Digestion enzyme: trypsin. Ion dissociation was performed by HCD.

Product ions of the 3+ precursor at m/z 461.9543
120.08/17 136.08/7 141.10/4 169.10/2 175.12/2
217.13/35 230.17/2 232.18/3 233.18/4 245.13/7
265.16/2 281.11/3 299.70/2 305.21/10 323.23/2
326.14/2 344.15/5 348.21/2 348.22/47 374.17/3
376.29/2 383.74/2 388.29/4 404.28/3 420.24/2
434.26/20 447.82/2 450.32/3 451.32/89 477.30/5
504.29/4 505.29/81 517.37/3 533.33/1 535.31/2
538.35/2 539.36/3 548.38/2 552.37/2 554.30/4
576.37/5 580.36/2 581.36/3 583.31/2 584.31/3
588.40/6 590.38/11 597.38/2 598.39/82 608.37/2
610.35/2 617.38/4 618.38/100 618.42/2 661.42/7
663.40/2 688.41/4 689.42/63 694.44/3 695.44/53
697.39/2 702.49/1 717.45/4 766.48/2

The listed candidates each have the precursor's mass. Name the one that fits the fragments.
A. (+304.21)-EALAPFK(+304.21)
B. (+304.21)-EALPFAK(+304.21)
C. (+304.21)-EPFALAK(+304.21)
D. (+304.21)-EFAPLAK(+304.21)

Chosen: A ((+304.21)-EALAPFK(+304.21)). b and y ions that find a matching peak: 11 for A, 6 for B, 2 for C and 2 for D.

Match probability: 0.98
Ion assignments:
* 618.38 = b3
* 451.32 = y1
* 598.39 = y2
* 505.29 = b2
* 689.42 = b4
* 695.44 = y3
* 348.22 = y3²⁺
* 217.13 = int(PF-CO)
* 434.26 = b1
* 120.08 = immonium F
* 590.38 = a3
* 305.21 = tag ion
* 245.13 = int(PF)
* 661.42 = a4
* 477.30 = a2
* 141.10 = int(AP-CO)
* 581.36 = y2-NH3
* 766.48 = y4
* 169.10 = int(AP)
* 383.74 = y4²⁺
* 299.70 = y2²⁺